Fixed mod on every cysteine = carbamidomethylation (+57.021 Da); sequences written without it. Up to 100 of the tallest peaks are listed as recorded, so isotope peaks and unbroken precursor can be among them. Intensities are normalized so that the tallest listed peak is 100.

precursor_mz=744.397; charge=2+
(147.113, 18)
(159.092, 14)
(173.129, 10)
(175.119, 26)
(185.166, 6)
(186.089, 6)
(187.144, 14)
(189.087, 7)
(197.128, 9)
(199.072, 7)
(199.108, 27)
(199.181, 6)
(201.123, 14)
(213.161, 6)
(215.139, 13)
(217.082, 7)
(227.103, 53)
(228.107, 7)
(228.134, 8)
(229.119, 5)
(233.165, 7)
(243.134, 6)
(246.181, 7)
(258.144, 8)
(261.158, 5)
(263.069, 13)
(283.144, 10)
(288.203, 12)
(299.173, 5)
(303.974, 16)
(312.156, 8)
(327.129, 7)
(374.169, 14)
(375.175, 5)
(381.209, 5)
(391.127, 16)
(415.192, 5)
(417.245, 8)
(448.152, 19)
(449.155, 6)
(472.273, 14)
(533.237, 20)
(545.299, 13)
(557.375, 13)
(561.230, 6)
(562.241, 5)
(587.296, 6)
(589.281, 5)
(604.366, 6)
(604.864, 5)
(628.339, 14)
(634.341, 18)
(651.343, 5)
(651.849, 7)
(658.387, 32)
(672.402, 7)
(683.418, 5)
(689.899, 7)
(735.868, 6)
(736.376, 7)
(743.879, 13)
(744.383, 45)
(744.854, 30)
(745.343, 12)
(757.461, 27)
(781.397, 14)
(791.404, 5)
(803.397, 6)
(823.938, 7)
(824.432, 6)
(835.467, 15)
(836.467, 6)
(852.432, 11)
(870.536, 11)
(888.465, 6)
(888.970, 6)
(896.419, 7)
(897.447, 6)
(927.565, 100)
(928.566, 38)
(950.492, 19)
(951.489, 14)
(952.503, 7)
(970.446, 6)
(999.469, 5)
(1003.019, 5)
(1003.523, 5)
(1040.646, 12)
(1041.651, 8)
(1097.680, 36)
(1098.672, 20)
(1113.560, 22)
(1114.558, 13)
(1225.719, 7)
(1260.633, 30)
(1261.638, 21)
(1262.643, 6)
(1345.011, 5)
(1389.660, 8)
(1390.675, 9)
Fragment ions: y1 (175.119) | b2-CH4SO (199.072) | internal GIG (228.134) | b2 (263.069) | y2 (288.203) | internal QGI (299.173) | b3-CH4SO (327.129) | b3 (391.127) | y3 (417.245) | b4 (448.152) | b4 isotope (449.155) | a5 (533.237) | y4 (545.299) | b5 (561.230) | y11-H2O++ (604.366) | y11-H2O++ isotope (604.864) | y5 (658.387) | y6 (757.461) | y7 (870.536) | y8 (927.565) | y8 isotope (928.566) | y9 (1040.646) | y9 isotope (1041.651) | y10 (1097.680) | y11 (1225.719)
Likeliest peptide: M[Oxidation]DQGIGLVLQELR (prob. 99%)
Chemical formula: C63H110N18O21S | Matched intensity: 35% | Bonds covered: 11 of 12 | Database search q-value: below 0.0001 | Source protein: N-sulfoglucosamine sulfohydrolase (SGSH, E1BFX4) | Protein's organism: Bos taurus | Precursor neutral mass: 1486.779 Da

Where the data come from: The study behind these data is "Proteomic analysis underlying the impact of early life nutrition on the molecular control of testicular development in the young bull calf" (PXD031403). Taxon: Bos taurus. Recorded for this sample: material: testes parenchyma. For digestion, trypsin was used. Acquired on Q Exactive with HCD.